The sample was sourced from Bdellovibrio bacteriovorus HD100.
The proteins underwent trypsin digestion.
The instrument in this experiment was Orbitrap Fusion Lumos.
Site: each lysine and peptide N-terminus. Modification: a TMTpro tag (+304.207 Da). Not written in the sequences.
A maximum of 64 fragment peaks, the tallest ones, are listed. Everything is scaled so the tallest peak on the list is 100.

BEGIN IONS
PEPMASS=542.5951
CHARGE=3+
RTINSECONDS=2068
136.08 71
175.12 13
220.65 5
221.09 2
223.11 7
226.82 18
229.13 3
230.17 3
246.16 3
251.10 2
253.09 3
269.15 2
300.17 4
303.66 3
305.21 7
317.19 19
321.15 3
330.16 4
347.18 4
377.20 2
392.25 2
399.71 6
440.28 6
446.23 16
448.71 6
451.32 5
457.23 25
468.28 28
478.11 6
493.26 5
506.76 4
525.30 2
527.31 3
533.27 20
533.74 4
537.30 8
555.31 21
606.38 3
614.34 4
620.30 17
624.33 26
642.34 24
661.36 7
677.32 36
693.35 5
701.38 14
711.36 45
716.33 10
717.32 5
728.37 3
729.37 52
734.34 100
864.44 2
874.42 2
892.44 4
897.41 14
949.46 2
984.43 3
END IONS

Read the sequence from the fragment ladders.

A neutral mass of 1624.763 Da follows from the precursor at m/z 542.5951 with charge 3+.

Start at 19.018 (water plus a proton) and follow the y series from the C-terminus:
y1 175.12: +156.10 = R
y2 246.16: +71.04 = A
y3 317.19: +71.03 = A
y4 446.23: +129.04 = E
y5 533.27: +87.04 = S
y6 620.30: +87.03 = S
y7 677.32: +57.02 = G
y8 734.34: +57.02 = G
y9 897.41: +163.07 = Y
y10 984.43: +87.02 = S
MH+ - last y ion: 641.34 = an unresolved gap

Starting from a proton (1.007), the b series reads from the N-terminus:
b1 468.28: +467.27 = Y with the terminal +304.21
b2 555.31: +87.03 = S
b3 642.34: +87.03 = S
b4 729.37: +87.03 = S
b5 892.44: +163.07 = Y
b6 949.46: +57.02 = G

Match = YSSSYGGSSEAAR, mass (calc.) = 1624.765 Da.

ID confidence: 0.99
Annotation: [(136.08, "imm(Y)"), (175.12, "y1"), (221.09, "internal YG"), (223.11, "internal SY-CO"), (229.13, "y2-NH3"), (246.16, "y2"), (251.10, "internal SY"), (300.17, "y3-NH3"), (305.21, "cleaved tag"), (317.19, "y3"), (330.16, "y7-H2O++"), (440.28, "a1"), (446.23, "y4"), (468.28, "b1"), (527.31, "a2"), (533.27, "y5"), (537.30, "b2-H2O"), (555.31, "b2"), (614.34, "a3"), (620.30, "y6"), (624.33, "b3-H2O"), (642.34, "b3"), (677.32, "y7"), (701.38, "a4"), (711.36, "b4-H2O"), (716.33, "y8-H2O"), (717.32, "y8-NH3"), (729.37, "b4"), (734.34, "y8"), (864.44, "a5"), (874.42, "b5-H2O"), (892.44, "b5"), (897.41, "y9"), (949.46, "b6"), (984.43, "y10")]